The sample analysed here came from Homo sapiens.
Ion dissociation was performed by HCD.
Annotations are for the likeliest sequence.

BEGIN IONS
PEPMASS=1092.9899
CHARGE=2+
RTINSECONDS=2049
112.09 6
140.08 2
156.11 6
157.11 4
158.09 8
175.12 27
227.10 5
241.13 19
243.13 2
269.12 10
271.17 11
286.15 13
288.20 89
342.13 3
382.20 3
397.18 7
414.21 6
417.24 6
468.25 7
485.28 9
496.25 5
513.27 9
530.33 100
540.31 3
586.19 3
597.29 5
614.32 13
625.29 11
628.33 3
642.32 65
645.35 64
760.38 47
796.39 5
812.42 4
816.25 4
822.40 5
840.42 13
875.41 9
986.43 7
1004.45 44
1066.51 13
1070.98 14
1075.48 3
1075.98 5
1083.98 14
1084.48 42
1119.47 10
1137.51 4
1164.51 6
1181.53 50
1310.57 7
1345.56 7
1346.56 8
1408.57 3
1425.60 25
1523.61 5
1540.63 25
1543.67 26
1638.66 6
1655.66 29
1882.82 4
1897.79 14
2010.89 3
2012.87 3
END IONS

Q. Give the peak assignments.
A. 175.12 = y1 +R, 288.20 = y2 +L, 417.24 = y3 +E, 530.33 = y4 +I, 645.35 = y5 +D, 760.38 = y6 +D, 875.41 = y7 +D, 1004.45 = y8 +E, 1119.47 = y9 +D, 1345.56 = y11 +PE, 1543.67 = y13 +PT, 286.15 = b2 +RE, 414.21 = b3 +Q, 513.27 = b4 +V, 642.32 = b5 +E, 840.42 = b7 +PT, 1066.51 = b9 +PE, 1181.53 = b10 +D, 1310.57 = b11 +E, 1425.60 = b12 +D, 1540.63 = b13 +D, 1655.66 = b14 +D, 1897.79 = b16 +IE, 157.11 = y1-H2O, 158.09 = y1-NH3, 271.17 = y2-NH3, 628.33 = y5-NH3, 986.43 = y8-H2O, 1882.82 = y16-NH3, 269.12 = b2-NH3, 397.18 = b3-NH3, 496.25 = b4-NH3, 625.29 = b5-NH3, 822.40 = b7-H2O, 1164.51 = b10-NH3, 1408.57 = b12-NH3, 1523.61 = b13-NH3, 485.28 = a4, 614.32 = a5, 812.42 = a7, 1083.98 = prec-H2O²⁺, 1084.48 = prec-NH3²⁺, 227.10 = int(EP), 243.13 = int(IE), 342.13 = int(PED), 586.19 = int(PEDED), 112.09 = imm(R-NH3), 1346.56 = y11+i

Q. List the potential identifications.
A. REQVEPTPEDEDDDIELR
Estimated probability: 99%

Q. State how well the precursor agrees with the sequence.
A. By calculation the m/z is 1092.9982, which means an error of -7.6 ppm.

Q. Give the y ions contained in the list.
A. y1, y2, y3, y4, y5, y6, y7, y8, y9, y11 and y13.

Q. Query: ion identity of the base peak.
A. mz=530.33; ion=y4; description=the last 4 residues (IELR), charge 1+